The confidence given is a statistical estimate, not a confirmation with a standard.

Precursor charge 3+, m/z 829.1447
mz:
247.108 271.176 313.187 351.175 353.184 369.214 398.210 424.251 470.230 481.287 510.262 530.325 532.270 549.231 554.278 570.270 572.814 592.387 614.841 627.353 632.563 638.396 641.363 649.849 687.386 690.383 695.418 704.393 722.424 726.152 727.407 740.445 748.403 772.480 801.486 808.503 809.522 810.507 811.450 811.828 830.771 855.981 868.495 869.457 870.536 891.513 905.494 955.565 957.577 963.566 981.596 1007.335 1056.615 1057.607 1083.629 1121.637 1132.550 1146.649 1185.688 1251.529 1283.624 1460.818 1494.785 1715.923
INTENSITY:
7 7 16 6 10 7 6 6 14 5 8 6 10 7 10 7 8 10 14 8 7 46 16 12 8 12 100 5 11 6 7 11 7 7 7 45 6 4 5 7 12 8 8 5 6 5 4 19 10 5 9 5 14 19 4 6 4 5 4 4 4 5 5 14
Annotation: 271.176 = y5++, 638.396 = y6, 695.418 = y7, 808.503 = y8, 955.565 = y9, 1056.615 = y10, 313.187 = b3, 641.363 = b7, 868.495 = b9, 353.184 = b4-NH3, 510.262 = b6-H2O, 722.424 = b8-H2O, 963.566 = b10-H2O
Interpretation: IQAGASLVQLYTALTFLGPPVVAR
Certainty: high
Theoretical neutral mass: 2484.4104 Da
Explained intensity: 44%
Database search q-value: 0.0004
Protein match: Dihydroorotate dehydrogenase (quinone), mitochondrial (Dhodh, O35435)
Protein positions: 345-368
Taxon: Mus musculus
Residues the ladder does not order: I1-A3, G4-L7, V8-Q9, L10-L14, P20-R24

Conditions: Species of origin: Mus musculus. The proteins underwent trypsin digestion. MS instrument: timsTOF Pro. The software merged each recognised isotope cluster into one peak at charge 1.